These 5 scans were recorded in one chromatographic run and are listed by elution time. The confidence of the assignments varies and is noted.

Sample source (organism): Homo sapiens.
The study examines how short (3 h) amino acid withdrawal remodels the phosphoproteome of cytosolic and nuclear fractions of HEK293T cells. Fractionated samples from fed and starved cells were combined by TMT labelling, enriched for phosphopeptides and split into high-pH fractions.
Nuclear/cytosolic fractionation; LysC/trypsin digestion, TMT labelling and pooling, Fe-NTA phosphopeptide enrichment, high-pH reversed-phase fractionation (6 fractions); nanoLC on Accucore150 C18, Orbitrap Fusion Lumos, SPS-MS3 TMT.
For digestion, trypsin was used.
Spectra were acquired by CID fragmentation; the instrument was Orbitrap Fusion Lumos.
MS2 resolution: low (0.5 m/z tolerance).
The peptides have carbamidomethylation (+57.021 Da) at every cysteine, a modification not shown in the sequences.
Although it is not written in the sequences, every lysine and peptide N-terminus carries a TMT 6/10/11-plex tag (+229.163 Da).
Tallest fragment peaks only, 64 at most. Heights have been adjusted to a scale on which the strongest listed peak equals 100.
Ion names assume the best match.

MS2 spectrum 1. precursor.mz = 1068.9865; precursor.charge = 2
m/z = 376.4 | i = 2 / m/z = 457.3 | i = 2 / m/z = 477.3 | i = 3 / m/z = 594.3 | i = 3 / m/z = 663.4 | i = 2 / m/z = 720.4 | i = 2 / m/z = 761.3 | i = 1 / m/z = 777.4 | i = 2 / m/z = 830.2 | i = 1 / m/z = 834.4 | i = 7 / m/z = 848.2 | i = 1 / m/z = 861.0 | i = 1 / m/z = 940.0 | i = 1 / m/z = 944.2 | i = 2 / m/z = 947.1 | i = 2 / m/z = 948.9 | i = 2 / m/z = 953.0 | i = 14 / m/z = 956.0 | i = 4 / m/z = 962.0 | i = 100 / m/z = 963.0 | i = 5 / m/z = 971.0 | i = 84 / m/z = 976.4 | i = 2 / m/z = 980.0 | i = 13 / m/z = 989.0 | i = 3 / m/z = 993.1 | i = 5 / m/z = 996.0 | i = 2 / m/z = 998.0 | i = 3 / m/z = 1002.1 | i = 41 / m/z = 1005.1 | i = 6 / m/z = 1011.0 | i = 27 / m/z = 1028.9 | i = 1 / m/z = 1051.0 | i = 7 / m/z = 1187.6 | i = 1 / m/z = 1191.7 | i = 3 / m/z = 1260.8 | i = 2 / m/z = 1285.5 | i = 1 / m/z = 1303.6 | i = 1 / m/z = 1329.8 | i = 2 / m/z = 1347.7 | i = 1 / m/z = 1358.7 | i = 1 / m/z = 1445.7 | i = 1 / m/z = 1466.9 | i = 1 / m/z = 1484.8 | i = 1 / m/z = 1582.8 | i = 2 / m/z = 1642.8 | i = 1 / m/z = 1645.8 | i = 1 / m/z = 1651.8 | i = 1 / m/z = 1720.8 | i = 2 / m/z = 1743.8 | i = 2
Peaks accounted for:
376.4	y1
477.3	y2
720.4	y5
777.4	y6
834.4	y7
1191.7	y10
1260.8	y11-H3PO4
1347.7	y12-H3PO4
1484.8	y13-H3PO4
1651.8	y14-H3PO4
457.3	b3-H3PO4
594.3	b4-H3PO4
976.4	b7-H3PO4
Potential peptides: {"ASS(+79.97)HSS(+79.97)QTQGGGSVTK": "50%", "AS(+79.97)SHSS(+79.97)QTQGGGSVTK": "20%", "ASS(+79.97)HS(+79.97)SQTQGGGSVTK": "10%", "AS(+79.97)SHS(+79.97)SQTQGGGSVTK": "5%"}

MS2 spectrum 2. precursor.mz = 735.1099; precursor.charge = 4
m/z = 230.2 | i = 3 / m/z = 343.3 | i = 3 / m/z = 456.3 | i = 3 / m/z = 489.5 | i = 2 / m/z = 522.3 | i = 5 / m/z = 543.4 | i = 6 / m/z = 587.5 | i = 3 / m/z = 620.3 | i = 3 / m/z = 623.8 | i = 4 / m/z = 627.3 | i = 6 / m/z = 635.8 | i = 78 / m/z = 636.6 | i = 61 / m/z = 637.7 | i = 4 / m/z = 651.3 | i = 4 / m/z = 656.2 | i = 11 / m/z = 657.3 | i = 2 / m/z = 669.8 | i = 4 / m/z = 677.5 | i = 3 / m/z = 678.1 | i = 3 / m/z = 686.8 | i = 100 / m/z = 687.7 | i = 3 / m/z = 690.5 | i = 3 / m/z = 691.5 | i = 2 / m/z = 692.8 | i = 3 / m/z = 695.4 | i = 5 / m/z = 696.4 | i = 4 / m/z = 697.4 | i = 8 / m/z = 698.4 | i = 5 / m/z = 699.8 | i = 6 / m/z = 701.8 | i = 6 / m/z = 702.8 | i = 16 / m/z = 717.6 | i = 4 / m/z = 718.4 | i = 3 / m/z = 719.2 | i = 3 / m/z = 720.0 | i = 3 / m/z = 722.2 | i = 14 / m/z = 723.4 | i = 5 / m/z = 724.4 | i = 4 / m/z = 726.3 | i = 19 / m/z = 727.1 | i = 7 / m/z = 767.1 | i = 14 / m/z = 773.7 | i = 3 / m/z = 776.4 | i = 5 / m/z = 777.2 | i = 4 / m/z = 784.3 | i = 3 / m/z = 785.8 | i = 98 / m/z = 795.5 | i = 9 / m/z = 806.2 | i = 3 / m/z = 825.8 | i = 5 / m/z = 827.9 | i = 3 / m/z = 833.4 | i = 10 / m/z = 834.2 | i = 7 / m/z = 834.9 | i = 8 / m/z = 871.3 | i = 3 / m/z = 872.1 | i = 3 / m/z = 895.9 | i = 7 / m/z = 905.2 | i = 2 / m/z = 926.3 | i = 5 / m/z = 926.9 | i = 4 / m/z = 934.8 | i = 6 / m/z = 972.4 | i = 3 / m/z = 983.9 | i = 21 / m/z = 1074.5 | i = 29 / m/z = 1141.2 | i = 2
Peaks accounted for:
522.3	y4
651.3	y5
635.8	y11²⁺
983.9	y17²⁺
656.2	y17³⁺
767.1	y21³⁺
343.3	b1
456.3	b2
543.4	b3
697.4	b5
795.5	y23-H3PO4³⁺
785.8	b14-H3PO4²⁺
Potential peptides: {"IISPGSSTPSSTRS(+79.97)PPPGRDESYPR": "90%"}

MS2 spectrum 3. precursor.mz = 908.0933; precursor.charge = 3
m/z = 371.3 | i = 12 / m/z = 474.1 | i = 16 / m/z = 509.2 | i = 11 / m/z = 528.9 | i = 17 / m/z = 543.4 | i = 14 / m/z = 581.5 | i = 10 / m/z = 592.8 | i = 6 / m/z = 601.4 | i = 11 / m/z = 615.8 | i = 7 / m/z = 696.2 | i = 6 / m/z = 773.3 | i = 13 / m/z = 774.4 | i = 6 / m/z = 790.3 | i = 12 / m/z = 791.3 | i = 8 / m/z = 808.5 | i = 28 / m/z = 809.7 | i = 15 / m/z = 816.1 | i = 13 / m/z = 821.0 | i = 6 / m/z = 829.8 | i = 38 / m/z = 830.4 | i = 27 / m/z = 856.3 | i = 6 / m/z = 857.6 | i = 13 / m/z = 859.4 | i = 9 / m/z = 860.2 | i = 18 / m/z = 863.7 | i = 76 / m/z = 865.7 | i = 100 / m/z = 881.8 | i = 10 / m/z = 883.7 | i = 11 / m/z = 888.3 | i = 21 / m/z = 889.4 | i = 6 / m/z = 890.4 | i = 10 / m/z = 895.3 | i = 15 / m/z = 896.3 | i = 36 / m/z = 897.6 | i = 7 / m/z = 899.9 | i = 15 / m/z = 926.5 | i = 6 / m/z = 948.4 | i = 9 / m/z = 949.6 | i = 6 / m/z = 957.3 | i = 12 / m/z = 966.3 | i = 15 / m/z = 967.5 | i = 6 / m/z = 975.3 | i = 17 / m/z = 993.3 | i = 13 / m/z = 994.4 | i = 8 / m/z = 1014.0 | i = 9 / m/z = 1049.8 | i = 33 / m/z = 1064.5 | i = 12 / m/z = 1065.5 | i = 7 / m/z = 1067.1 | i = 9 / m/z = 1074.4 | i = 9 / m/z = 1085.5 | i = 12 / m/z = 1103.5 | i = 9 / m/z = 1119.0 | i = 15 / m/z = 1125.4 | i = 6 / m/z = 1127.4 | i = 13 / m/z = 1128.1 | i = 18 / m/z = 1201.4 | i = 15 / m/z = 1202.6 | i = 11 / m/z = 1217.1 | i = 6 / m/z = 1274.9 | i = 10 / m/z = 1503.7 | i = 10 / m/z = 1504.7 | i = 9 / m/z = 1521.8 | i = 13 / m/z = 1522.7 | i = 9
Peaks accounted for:
371.3	y3
696.2	y6
993.3	y9
1064.5	y10
1201.4	y11
601.4	y11²⁺
1125.4	y22²⁺
474.1	b2
773.3	b5
888.3	b6
1074.4	b8
1521.8	b13
829.8	b14²⁺
865.7	b15²⁺
1014.0	b18²⁺
1049.8	b19²⁺
1274.9	b23²⁺
808.5	y8-H3PO4
1103.5	y11-H3PO4
926.5	y19-H3PO4²⁺
821.0	b14-H2O²⁺
856.3	b15-H2O²⁺
899.9	b16-H2O²⁺
948.4	b17-H2O²⁺
1127.4	b21-H3PO4²⁺
957.3	b17²⁺ or b7-H2O
966.3	y10-H3PO4 or y19-H2O²⁺
975.3	b7 or y19²⁺
774.4	b5 M+1
994.4	y9 M+1
1065.5	y10 M+1
1202.6	y11 M+1
1522.7	b13 M+1
Potential peptides: {"EDALDDSVSSSSVHASPLASS(+79.97)PVR": "90%", "EDALDDSVSSSSVHASPLAS(+79.97)SPVR": "10%"}

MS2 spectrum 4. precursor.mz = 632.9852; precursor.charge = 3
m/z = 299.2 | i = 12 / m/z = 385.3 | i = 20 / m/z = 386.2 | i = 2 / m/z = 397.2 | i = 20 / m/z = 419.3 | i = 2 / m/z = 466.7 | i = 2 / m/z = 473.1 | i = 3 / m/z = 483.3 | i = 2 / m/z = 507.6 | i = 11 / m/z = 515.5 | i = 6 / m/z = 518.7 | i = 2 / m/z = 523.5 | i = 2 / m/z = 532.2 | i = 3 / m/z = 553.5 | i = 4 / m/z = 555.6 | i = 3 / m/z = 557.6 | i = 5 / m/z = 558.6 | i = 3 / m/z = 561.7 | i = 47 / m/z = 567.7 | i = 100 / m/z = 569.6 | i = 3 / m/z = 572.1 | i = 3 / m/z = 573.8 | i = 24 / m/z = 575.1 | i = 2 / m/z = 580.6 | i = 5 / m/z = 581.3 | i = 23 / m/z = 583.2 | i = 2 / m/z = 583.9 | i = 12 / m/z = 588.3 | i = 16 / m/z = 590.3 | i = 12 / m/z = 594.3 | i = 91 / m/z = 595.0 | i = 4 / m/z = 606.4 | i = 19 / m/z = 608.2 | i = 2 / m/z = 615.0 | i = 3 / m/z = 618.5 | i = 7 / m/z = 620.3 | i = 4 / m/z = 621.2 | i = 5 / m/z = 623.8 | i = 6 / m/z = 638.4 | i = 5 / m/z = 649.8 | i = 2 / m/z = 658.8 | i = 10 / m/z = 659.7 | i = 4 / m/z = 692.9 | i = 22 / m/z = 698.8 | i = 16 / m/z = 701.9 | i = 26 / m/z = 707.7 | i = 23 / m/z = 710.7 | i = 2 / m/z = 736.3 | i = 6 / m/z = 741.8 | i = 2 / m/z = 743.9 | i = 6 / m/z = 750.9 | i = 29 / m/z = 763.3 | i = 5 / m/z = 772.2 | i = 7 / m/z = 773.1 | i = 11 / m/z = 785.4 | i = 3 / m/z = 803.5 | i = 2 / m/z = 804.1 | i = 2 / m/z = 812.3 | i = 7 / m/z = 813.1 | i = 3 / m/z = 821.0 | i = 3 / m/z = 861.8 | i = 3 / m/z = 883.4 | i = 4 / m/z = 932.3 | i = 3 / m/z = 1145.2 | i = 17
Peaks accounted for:
385.3	y3
736.3	y6
883.4	y7
750.9	y10²⁺
397.2	b1
507.6	b4²⁺
638.4	y6-H3PO4
785.4	y7-H3PO4
701.9	y10-H3PO4²⁺
532.2	b5-H3PO4²⁺
707.7	b8-H3PO4²⁺
813.1	b10-H3PO4²⁺
581.3	b5²⁺ or b6-H3PO4²⁺
386.2	y3 M+1
Potential peptides: {"S(+79.97)PYKFPSS(+79.97)PLR": "90%", "S(+79.97)PYKFPS(+79.97)SPLR": "5%"}

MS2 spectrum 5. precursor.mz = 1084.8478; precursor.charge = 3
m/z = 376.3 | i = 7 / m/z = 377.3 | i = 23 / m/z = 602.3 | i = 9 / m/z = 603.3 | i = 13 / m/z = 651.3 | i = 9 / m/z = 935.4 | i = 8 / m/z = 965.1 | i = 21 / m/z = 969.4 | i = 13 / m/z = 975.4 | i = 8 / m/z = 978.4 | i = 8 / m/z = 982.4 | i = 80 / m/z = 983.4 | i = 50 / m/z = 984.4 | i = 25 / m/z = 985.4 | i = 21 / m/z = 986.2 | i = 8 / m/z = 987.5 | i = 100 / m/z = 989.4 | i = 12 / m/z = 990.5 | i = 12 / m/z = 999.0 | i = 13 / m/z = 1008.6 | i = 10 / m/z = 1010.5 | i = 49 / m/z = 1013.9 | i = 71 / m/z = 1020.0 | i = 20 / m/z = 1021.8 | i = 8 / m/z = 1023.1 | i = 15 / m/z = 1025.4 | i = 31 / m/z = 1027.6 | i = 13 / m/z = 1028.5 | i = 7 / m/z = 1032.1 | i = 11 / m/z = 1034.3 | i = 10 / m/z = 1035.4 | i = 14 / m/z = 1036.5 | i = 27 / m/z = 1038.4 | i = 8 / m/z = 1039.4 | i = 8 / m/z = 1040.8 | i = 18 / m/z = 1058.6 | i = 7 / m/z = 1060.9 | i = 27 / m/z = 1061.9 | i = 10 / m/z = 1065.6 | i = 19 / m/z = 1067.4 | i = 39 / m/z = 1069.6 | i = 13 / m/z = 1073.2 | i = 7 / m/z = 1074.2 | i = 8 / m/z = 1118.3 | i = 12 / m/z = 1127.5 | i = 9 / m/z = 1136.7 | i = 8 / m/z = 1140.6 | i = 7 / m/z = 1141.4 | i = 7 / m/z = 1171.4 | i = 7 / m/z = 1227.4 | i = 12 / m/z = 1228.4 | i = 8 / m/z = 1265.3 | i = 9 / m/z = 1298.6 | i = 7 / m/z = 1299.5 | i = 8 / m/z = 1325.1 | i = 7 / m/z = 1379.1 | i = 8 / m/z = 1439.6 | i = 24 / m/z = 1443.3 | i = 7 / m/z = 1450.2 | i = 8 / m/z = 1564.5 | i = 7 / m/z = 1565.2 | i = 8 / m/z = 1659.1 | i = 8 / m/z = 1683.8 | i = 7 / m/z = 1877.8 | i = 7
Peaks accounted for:
376.3	y1
651.3	y4
982.4	y7
1140.6	y9
1227.4	y10
1298.6	y11
377.3	b1
1038.4	b7
603.3	b8²⁺
978.4	b15²⁺
1013.9	b16²⁺
1439.6	b25²⁺
1035.4	y8-H2O
1036.5	y8-NH3
1010.5	a7
983.4	y7 M+1
1228.4	y10 M+1
Potential peptides: {"FPPPQELS(+79.97)QDSFGSQASSAPSM(+15.99)TSSK": "50%", "FPPPQELSQDS(+79.97)FGSQASSAPSM(+15.99)TSSK": "20%", "FPPPQELSQDSFGS(+79.97)QASSAPSM(+15.99)TSSK": "15%"}